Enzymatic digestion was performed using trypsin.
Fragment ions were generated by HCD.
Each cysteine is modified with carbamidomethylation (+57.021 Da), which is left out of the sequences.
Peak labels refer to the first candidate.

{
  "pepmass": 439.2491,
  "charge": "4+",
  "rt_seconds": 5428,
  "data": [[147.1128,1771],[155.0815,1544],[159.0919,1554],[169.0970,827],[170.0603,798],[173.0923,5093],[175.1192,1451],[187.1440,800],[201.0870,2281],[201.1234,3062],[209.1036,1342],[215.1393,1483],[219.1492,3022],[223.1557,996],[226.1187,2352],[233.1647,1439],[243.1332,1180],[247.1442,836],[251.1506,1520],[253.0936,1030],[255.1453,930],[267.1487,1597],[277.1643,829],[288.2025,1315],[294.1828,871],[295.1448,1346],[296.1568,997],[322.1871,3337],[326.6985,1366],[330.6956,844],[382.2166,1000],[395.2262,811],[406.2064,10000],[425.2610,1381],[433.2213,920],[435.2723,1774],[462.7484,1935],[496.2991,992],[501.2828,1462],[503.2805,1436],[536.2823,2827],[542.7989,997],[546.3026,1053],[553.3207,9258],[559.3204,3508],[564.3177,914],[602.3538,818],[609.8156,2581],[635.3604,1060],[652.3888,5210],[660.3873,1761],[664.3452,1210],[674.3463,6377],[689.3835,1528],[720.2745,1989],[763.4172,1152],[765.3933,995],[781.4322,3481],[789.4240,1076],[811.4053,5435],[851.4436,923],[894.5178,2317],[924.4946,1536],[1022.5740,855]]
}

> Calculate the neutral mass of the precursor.
1752.967 Da, found by subtracting 1.00728 from the m/z and multiplying the difference by 4.

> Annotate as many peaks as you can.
{"y1 +R": 175.1192, "y2 +L": 288.2025, "y3 +H": 425.2610, "y4 +A": 496.2991, "y5 +G": 553.3207, "y5++": 277.1643, "y6 +V": 652.3888, "y6++": 326.6985, "y7 +E": 781.4322, "y8 +L": 894.5178, "y9 +Q": 1022.5740, "b2 +AE": 201.0870, "y7-H2O": 763.4172, "y7-H2O++": 382.2166, "y9-NH3++": 503.2805, "b3-H2O": 296.1568, "b10-H2O++": 542.7989, "a2": 173.0923, "LAH internal": 322.1871, "LAHL internal": 435.2723}

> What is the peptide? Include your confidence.
AELAHLPQLEVGAHLR, probability 99%
Likely interfering peptide: VFFIHDSSLPR, charge 3, m/z 439.90; its peaks: b2 247.1442, y5 559.3204, y6 674.3463, y7 811.4053, y8 924.4946